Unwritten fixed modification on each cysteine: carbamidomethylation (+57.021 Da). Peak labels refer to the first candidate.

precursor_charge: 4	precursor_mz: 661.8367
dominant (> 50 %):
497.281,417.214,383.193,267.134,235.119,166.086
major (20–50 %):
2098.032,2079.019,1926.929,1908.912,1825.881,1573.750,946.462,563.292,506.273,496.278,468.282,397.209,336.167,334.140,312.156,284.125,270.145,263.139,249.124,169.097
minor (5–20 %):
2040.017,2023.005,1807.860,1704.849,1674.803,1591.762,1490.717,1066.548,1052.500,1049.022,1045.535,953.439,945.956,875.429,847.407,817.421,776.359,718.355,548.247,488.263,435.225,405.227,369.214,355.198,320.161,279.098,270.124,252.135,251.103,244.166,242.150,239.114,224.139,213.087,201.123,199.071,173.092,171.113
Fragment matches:
166.086 → y1
267.134 → y2
435.225 → y4
171.113 → b2
405.227 → b4
506.273 → b5
718.355 → b7
817.421 → b8
946.462 → b9
1045.535 → b10
1049.022 → b19++
249.124 → y2-H2O
320.161 → y3-H2O
417.214 → y4-H2O
488.263 → b5-H2O
2079.019 → b19-H2O
252.135 → int PAT-H2O
270.145 → int PAT
312.156 → int PDV
336.167 → int PHT
548.247 → int PHTPD
Peptide matches:
1. VAPHTPDVEVVKHDINEDTIPATF (prob. 0.90)
Modifications: none
Molecular formula: C118H182N30O39
Theoretical neutral mass: 2643.3180 Da
Backbone bonds with an ion: 11 of 23
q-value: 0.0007
Source protein: Cathepsin B-like cysteine proteinase 4 (cpr-4, P43508)
Taxon: Caenorhabditis elegans
Precursor neutral mass: 2643.318 Da
Residues whose order the peaks leave open: V1-A2, P3-H4, P6-D7, V11-T19, P21-A22

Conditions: Material from Caenorhabditis elegans was analysed. Conditions of this sample: strain: syp-4::ha(ie29); gfp::cosa-1(meIs8); genotype: HA-tagged SYP-4, GFP-tagged COSA-1; material: meiotic nuclei from germline; time: young adult (48 hours after L1); medium: peptone-enriched nematode growth medium with E. coli OP50; treatment: bait: anti-HA antibody (SYP-4::HA); extract: anti-HA immunoprecipitation, in-gel digestion. The proteins had been digested by chymotrypsin.